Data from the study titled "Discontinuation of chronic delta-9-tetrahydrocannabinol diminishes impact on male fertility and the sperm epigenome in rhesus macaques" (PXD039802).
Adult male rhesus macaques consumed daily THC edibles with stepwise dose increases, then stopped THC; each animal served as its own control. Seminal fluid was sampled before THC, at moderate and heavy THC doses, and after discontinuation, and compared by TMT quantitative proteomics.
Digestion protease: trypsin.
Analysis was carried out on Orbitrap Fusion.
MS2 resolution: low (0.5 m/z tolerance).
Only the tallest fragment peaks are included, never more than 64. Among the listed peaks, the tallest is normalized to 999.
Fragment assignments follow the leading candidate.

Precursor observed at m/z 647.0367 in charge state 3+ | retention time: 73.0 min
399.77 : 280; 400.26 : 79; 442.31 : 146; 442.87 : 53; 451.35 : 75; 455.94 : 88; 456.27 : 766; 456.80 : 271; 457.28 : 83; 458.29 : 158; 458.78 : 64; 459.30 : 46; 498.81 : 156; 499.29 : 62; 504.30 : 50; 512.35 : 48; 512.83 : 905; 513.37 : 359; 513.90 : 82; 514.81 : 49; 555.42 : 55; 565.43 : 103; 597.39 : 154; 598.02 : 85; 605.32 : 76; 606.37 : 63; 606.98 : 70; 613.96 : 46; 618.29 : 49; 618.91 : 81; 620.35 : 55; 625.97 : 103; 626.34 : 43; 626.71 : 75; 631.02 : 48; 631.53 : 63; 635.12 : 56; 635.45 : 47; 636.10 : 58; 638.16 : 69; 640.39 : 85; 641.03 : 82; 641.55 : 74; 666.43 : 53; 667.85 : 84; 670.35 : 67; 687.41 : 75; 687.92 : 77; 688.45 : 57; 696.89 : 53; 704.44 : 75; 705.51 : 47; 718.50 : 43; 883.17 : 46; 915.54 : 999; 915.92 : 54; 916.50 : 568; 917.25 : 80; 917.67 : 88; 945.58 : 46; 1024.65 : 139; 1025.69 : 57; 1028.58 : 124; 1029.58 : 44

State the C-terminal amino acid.
The residue is arginine (R).

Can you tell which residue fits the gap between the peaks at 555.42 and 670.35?
Measured gap 114.93 versus residue mass 115.03: a match to aspartate (D).

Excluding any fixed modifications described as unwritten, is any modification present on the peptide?
Yes, report a TMTpro tag on the N-terminus.

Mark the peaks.
504.30 y4
605.32 y5
704.44 y6
915.54 y8
458.29 y8^2+
1028.58 y9
635.45 y11^2+
555.42 b2
670.35 b3
399.77 b4^2+
456.27 b5^2+
1024.65 b6
512.83 b6^2+
667.85 b9^2+
718.50 b10^2+
883.17 b13^2+
641.03 prec-H2O^3+
1025.69 b6 13C
1029.58 y9 13C

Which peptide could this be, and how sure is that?
1. (tmtpro)-LHDQLLPNVTTVER | almost certain, 99%

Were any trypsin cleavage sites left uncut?
Zero.

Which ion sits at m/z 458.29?
m/z 458.29 is due to y8^2+, that is, the last 8 residues (PNVTTVER), charge 2+.

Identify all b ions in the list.
b2, b3, b4, b5, b6, b9, b10 and b13.

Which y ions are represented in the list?
y4, y5, y6, y8, y9 and y11.